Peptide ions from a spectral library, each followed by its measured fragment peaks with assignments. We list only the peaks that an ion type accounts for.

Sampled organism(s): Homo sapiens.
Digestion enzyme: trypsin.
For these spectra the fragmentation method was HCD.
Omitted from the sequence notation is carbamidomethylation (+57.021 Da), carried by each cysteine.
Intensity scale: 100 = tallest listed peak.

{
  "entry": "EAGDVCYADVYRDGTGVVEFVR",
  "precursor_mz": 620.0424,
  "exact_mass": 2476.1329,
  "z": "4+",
  "mz_values": [175.119, 201.123, 229.119, 274.187, 325.187, 355.125, 373.137, 421.255, 454.191, 472.202, 532.291, 550.297, 614.225, 632.235, 649.366, 699.359, 748.894, 795.298, 806.410, 841.929, 865.367, 923.460],
  "intensity_values": [35, 20, 13, 6, 12, 33, 6, 54, 19, 9, 6, 84, 13, 21, 74, 38, 29, 6, 100, 57, 10, 29],
  "ion": ["y1", "internal-VE-CO", "internal-VE", "y2", "y5²⁺", "b4-H2O", "b4", "y3", "b5-H2O", "b5", "y4-H2O", "y4", "b6-H2O", "b6", "y5", "y12²⁺", "y13²⁺", "b7", "y14²⁺", "y15²⁺", "b16²⁺", "y16²⁺"]
}
ID confidence: 99%

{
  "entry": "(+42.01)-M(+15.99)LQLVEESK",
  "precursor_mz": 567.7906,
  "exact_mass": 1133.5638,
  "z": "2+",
  "mz_values": [102.055, 129.102, 130.086, 147.112, 162.058, 190.053, 201.123, 216.134, 229.117, 234.144, 242.149, 303.138, 345.175, 355.233, 363.187, 367.198, 431.194, 474.216, 492.229, 591.297, 704.380, 815.413, 832.435, 945.520],
  "intensity_values": [4, 12, 6, 9, 8, 100, 4, 5, 5, 23, 23, 8, 10, 7, 8, 3, 6, 7, 15, 14, 23, 11, 4, 13],
  "ion": ["Imm-E", "y1-H2O", "y1-NH3", "y1", "a1", "b1", "internal-VE-CO", "y2-H2O", "internal-VE", "y2", "internal-LQ", "b2", "y3-H2O", "internal-LQL", "y3", "b3-CH4SO", "b3", "y4-H2O", "y4", "y5", "y6", "y7-NH3", "y7", "y8"]
}
ID confidence: 99%

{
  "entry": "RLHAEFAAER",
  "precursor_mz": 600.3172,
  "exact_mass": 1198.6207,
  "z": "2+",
  "mz_values": [110.071, 112.087, 157.108, 158.092, 175.119, 253.166, 270.192, 358.172, 377.704, 407.252, 413.223, 448.739, 465.726, 522.269, 590.298, 591.311, 591.805, 607.331, 722.348, 754.399, 793.386, 825.437, 868.480, 896.473, 930.441, 997.524, 1025.514, 1043.528],
  "intensity_values": [5, 6, 14, 6, 54, 5, 3, 3, 11, 3, 11, 7, 11, 5, 5, 15, 100, 17, 8, 7, 15, 9, 5, 14, 24, 13, 33, 26],
  "ion": ["Imm-H", "Imm-R-NH3", "y1-H2O", "y1-NH3", "y1", "b2-NH3", "b2", "y3-NH3", "b6²⁺", "b3", "b7²⁺", "b8²⁺", "y8²⁺", "y9²⁺", "b5-NH3", "p-H2O²⁺", "p-NH3²⁺", "b5", "y6", "b6", "y7", "b7", "a8", "b8", "y8", "a9", "b9", "y9"]
}
ID confidence: 99%

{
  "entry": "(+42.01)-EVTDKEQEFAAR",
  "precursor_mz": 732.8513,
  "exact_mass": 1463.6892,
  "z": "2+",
  "mz_values": [102.055, 120.081, 144.066, 172.060, 173.128, 175.119, 183.113, 201.123, 217.082, 243.133, 244.129, 246.155, 271.128, 317.192, 354.166, 372.178, 464.261, 489.753, 547.266, 588.786, 593.305, 597.791, 647.325, 704.334, 721.362, 723.844, 724.350, 832.392, 850.404, 978.499, 1093.526, 1194.574],
  "intensity_values": [15, 15, 10, 35, 13, 51, 21, 28, 8, 9, 23, 14, 60, 13, 11, 15, 37, 35, 17, 9, 23, 29, 19, 9, 60, 10, 13, 13, 100, 45, 48, 52],
  "ion": ["Imm-E", "Imm-F", "a1", "b1", "internal-VT-CO", "y1", "internal-VT-H2O", "internal-VT", "internal-TD", "a2", "internal-DK", "y2", "b2", "y3", "b3-H2O", "b3", "y4", "y8²⁺", "y9²⁺", "y10-H2O²⁺", "y5", "y10²⁺", "y11²⁺", "y6-NH3", "y6", "p-H2O²⁺", "p-H2O²⁺ M+1", "y7-H2O", "y7", "y8", "y9", "y10"]
}
ID confidence: 99%